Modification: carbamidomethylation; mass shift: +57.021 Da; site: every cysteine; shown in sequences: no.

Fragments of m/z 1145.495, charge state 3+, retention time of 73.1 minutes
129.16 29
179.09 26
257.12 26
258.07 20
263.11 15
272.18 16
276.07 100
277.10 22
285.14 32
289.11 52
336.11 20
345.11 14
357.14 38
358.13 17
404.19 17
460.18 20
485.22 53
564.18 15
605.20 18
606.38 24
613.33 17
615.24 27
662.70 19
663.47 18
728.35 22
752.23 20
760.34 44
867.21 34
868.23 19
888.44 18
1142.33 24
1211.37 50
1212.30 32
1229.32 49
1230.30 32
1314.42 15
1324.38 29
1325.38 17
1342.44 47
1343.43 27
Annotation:
179.09  y_1
257.12  a_2
276.07  y_2
285.14  b_2
404.19  y_3
564.18  y_4
605.20  b_4
615.24  b_9++
728.35  b_11++
752.23  b_5
760.34  y_6
867.21  b_6
868.23  b_6 M+1
888.44  y_7
1142.33  b_8
1211.37  b_9-H2O
1212.30  b_9-H2O M+1
1229.32  b_9
1230.30  b_9 M+1
1314.42  a_10
1324.38  b_10-H2O
1325.38  b_10-H2O M+1
1342.44  b_10
1343.43  b_10 M+1
Plausible peptides:
1. HFCCFDCDSILAGEIYVMVNDKPVCKPC (prob. 0.99)
Molecular formula: C147H224N38O45S6; Cleavages seen: 14 of 27; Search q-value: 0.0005; Protein match: Testin (TES, Q9UGI8); Location: 325-352

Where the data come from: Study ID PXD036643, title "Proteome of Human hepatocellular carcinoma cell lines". Taxon: Homo sapiens. Proteomic profiling of nine commonly used hepatocellular carcinoma cell lines, with each cell line's digest fractionated by high-pH reversed-phase chromatography into six fractions and analysed by data-dependent LC-MS/MS. The aim is a proteome overview of the cell lines and a spectral library for DIA quantification. The runs here are the six fractions of one replicate of the HCCLM3 cell line. Cells lysed in T-PER with sonication, FASP trypsin digestion, high-pH reversed-phase tip fractionation into six fractions; nanoLC C18 80-min gradient on Orbitrap Fusion Lumos, DDA with HCD and ion-trap MS2. Sample details: run type: fraction series; strain: HCCLM3; material: cultured cells; health: hepatocellular carcinoma; medium: DMEM with 10% fetal bovine serum; extract: whole-cell lysate tryptic peptides, high-pH reversed-phase fractionated; fraction: 6. Protein digestion was performed with trypsin. Fragmentation: HCD. Low-resolution MS/MS; allow 0.5 m/z on fragment masses.